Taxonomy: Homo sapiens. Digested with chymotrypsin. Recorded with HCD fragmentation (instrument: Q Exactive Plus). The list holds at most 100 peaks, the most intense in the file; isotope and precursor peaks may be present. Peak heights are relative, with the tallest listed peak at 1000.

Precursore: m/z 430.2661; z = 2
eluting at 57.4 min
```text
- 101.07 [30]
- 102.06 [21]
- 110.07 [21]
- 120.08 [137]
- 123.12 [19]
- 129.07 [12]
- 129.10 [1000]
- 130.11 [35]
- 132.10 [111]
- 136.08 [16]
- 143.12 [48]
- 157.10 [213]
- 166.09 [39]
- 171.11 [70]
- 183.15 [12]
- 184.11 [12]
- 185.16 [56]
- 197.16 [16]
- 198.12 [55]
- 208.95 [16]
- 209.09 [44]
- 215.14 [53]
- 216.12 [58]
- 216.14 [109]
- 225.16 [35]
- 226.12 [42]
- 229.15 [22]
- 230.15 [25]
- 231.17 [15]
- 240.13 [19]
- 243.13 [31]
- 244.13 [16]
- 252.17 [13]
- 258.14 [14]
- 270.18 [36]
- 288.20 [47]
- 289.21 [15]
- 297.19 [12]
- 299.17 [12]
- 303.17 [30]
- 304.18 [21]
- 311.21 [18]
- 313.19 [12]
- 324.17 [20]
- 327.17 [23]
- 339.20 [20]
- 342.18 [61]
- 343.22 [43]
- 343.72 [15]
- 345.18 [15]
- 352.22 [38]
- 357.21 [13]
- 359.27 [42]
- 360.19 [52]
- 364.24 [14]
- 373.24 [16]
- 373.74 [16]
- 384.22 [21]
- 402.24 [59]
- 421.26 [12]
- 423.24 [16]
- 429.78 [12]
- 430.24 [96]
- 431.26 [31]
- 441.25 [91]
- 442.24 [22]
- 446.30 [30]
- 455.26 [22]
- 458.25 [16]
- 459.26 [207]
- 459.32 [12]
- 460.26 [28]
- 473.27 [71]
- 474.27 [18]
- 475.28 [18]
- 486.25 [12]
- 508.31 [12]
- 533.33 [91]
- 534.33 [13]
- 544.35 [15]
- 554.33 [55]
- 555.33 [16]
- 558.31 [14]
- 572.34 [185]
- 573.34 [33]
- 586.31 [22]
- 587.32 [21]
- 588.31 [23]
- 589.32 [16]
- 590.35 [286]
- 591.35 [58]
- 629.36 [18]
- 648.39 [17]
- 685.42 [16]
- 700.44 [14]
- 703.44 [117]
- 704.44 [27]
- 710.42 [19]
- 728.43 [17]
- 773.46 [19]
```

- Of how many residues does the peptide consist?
  9 amino acid residues.

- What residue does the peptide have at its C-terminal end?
  L/I, leucine or isoleucine.

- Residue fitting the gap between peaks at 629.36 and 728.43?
  Observed difference: 99.07. Matching residue: valine (V). Residue mass: 99.07.

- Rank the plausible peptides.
  GVLGSSKVL
Reliability: high
Close rivals: -

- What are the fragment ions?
  a2 at 129.10 | a2 iso1 at 130.11 | y1 at 132.10 | int LG-CO at 143.12 | b2 at 157.10 | int LG at 171.11 | int SK-H2O at 198.12 | y4-NH3++ at 215.14 | int SK at 216.14 | y2 at 231.17 | int LGS-H2O at 240.13 | b3-H2O at 252.17 | int LGS at 258.14 | b3 at 270.18 | int SSK at 303.17 | y7-H2O++ at 343.22 | y7-H2O++ iso1 at 343.72 | int LGSS at 345.18 | y7++ at 352.22 | int VLGS at 357.21 | y3 at 359.27 | int GSSK at 360.19 | int SSKV at 402.24 | prec-H2O++ at 421.26 | y4 at 446.30 | y5 at 533.33 | y5 iso1 at 534.33 | y6-H2O at 572.34 | y6-H2O iso1 at 573.34 | y6 at 590.35 | y6 iso1 at 591.35 | b7 at 629.36 | y7-H2O at 685.42 | a8 at 700.44 | y7 at 703.44 | y7 iso1 at 704.44 | b8-H2O at 710.42 | b8 at 728.43

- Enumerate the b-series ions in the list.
  b2, b3, b7 and b8.

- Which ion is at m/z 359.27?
  The identity of the m/z 359.27 peak is y3: the last 3 residues (KVL), charge 1+.

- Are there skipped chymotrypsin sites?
  The sequence shows 1: after L3.

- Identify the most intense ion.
  The annotation at m/z 129.10 is a2, which stands for the first 2 residues (GV), charge 1+, minus CO.